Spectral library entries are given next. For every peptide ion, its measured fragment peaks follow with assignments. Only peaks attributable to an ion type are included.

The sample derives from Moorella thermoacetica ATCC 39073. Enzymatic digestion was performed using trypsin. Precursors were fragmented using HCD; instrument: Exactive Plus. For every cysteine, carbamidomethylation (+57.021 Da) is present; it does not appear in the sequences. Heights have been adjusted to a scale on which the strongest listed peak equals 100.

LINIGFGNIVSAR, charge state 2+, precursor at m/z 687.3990
120.081 → 22 = F immonium
143.117 → 4 = internal IG-CO
171.112 → 3 = internal IG
175.118 → 19 = y1+
199.180 → 51 = a2+
200.139 → 39 = internal IN-CO
227.175 → 32 = b2+
228.133 → 23 = internal IN
246.156 → 4 = y2+
285.155 → 7 = internal NIG
333.187 → 10 = y3+
341.217 → 55 = b3+
398.240 → 4 = internal INIG
432.260 → 8 = y4+
545.341 → 3 = y5+
659.383 → 5 = y6+
716.402 → 29 = y7+
863.469 → 24 = y8+
903.466 → 3 = y9-NH3+
920.491 → 100 = y9+
1033.577 → 19 = y10+
1130.595 → 4 = y11-NH3+
1147.618 → 32 = y11+
Probability correct: 99%